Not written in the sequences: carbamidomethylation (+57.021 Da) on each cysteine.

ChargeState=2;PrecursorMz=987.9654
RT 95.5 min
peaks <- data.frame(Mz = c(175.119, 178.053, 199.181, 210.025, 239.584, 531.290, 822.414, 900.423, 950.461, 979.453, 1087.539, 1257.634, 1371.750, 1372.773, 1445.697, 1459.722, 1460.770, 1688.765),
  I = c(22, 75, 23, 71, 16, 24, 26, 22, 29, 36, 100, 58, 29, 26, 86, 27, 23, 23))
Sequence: ASQGWGMGIHQYQLNER
Certainty: very strong, 99%
Other contenders: n/a
Mass error: -0.2 ppm | Bond coverage: 7 of 16 | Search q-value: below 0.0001 | Protein match: Probable amidotransferase (PA1742, Q9I2Z5) | Residues: 115-131
Annotated peaks:
- 1087.539: y8
- 1445.697: y12
- 1257.634: y10
- 979.453: precursor-NH3^2+
- 950.461: y7
- 822.414: y6
- 531.290: y4
- 175.119: y1
- 900.423: y15-NH3^2+

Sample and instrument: The sample analysed here came from Pseudomonas aeruginosa PAO1. Experimental condition: strain: PAO1; material: cell lysate; medium: iron-starvation medium. Enzymatic digestion was performed using trypsin. Acquisition instrument: Q Exactive.